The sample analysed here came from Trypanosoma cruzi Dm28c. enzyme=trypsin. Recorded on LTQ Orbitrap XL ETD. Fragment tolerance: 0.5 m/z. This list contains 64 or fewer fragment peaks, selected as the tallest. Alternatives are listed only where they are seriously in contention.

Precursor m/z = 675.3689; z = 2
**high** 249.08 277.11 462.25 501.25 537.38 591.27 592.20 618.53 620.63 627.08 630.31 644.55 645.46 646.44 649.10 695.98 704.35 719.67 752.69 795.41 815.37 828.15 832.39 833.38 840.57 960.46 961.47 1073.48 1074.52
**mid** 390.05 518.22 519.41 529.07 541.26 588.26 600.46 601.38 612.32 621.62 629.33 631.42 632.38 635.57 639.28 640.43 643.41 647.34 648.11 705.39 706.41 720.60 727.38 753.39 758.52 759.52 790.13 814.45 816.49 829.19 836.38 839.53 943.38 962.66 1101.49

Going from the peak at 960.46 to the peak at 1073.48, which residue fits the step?
Gap 113.02: leucine or isoleucine (L/I), residue mass 113.08.

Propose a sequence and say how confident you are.
1) LYIQQLEDSIK (confidence 99%)

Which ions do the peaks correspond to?
249.08 (a2); 277.11 (b2); 462.25 (y4); 501.25 (b4-NH3); 518.22 (b4); 537.38 (y9++); 591.27 (y5); 629.33 (b5-NH3); 704.35 (y6); 705.39 (y6 isotope); 832.39 (y7); 960.46 (y8); 961.47 (y8 isotope); 1073.48 (y9); 1074.52 (y9 isotope)

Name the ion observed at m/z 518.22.
The ion at m/z 518.22 is b4, corresponding to the first 4 residues (LYIQ), charge 1+.

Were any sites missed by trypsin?
Zero missed sites.